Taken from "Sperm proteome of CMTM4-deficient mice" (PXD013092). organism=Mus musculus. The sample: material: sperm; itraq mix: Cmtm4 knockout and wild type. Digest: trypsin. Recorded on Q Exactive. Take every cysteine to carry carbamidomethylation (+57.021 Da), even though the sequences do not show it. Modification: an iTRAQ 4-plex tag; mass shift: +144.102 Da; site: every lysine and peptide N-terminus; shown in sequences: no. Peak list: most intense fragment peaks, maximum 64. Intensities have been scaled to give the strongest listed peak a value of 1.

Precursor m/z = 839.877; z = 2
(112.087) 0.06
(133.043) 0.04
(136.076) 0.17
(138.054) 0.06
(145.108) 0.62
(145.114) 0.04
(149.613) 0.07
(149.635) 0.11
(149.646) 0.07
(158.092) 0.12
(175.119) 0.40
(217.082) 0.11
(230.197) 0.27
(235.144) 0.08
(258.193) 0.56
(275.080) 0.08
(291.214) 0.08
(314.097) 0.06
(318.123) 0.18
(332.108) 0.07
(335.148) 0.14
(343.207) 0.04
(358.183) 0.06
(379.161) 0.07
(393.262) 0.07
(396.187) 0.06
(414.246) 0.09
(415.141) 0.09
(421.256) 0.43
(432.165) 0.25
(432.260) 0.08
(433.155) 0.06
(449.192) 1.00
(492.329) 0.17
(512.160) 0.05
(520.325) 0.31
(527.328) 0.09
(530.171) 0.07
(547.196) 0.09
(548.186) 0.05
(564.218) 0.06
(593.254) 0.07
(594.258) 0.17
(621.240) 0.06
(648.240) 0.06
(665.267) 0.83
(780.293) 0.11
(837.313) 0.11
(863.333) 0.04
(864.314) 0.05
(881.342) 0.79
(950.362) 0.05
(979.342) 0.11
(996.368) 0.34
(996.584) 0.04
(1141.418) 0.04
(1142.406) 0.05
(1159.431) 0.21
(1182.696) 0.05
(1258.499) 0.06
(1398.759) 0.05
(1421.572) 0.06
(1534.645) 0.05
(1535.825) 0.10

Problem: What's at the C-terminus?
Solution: Arginine, symbol R.

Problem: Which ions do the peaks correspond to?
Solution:
175.119 y1 +R
335.148 y2 +C
449.192 y3 +N
564.218 y4 +D
665.267 y5 +T
780.293 y6 +D
881.342 y7 +T
996.368 y8 +N[Deamidated]
1159.431 y9 +Y
1258.499 y10 +V
1421.572 y11 +Y
258.193 b1 +L
421.256 b2 +Y
520.325 b3 +V
158.092 y1-NH3
318.123 y2-NH3
432.165 y3-NH3
547.196 y4-NH3
648.240 y5-NH3
863.333 y7-H2O
864.314 y7-NH3
979.342 y8-NH3
1141.418 y9-H2O
1142.406 y9-NH3
621.240 y10-NH3++
230.197 a1
393.262 a2
492.329 a3
217.082 int. N[Deamidated]T
275.080 int. NC
314.097 int. N[Deamidated]TD-H2O
332.108 int. N[Deamidated]TD
433.155 int. N[Deamidated]TDT
112.087 R-NH3 immonium
133.043 C(cam) immonium
136.076 Y immonium
145.108 intact tag

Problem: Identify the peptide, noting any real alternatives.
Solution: LYVYN[Deamidated]TDTDNCR
Match confidence: firm, 99%

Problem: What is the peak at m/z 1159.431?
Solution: The ion observed at m/z 1159.431 is y9. It represents the last 9 residues (YNTDTDNCR), charge 1+.

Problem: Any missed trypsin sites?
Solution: No missed sites.

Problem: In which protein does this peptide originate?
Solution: Golgi reassembly-stacking protein 2 (Gorasp2, Q99JX3), residues 163 to 174.

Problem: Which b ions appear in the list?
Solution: b1, b2 and b3.